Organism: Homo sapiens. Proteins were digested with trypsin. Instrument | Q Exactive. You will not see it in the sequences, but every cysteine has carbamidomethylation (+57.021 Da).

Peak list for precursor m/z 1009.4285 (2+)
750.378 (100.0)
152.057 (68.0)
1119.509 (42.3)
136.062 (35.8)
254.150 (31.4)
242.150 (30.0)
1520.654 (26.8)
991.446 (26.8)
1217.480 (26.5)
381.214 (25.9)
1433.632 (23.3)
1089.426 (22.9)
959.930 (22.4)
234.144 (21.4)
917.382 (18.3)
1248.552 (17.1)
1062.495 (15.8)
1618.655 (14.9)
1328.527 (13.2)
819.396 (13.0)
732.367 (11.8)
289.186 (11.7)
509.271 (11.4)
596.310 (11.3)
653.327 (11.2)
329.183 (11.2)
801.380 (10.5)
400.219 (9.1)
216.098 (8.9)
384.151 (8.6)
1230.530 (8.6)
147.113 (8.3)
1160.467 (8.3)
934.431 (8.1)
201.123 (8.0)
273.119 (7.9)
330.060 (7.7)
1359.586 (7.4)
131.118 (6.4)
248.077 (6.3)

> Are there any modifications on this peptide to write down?
Yes, as follows: phosphorylation on S13.

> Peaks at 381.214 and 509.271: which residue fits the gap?
The residue mass of glutamine (Q) is 128.059, which matches the gap of 128.057.

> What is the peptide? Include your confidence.
ASLQSGQEGAGDS[+79.9663]PGSQFSK
Chance of being right: 99%
Other candidates: nothing close

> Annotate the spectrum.
750.378: y7, 1119.509: y12-H3PO4, 254.150: b3-H2O, 242.150: int(LQ), 1520.654: y16-H3PO4, 991.446: y10-H3PO4, 1217.480: y12, 381.214: y3, 1433.632: y15-H3PO4, 1089.426: y10, 234.144: y2, 917.382: y8, 1248.552: y13-H3PO4, 1062.495: y11-H3PO4, 1618.655: y16, 1328.527: y13-H2O, 819.396: y8-H3PO4, 732.367: y7-H2O, 509.271: y4, 596.310: y5, 653.327: y6, 329.183: int(SLQ), 801.380: b8, 400.219: b4, 216.098: int(QS), 147.113: y1, 1160.467: y11, 934.431: y9-H3PO4, 201.123: int(SL), 273.119: int(QSG)

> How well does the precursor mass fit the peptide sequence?
The expected m/z is 1009.4286, making the error -0.1 ppm.

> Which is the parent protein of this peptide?
Forkhead box protein O1 (FOXO1, Q12778), residues 275 to 294.

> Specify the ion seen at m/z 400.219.
m/z 400.219 is labelled b4, which refers to the first 4 residues (ASLQ), charge 1+.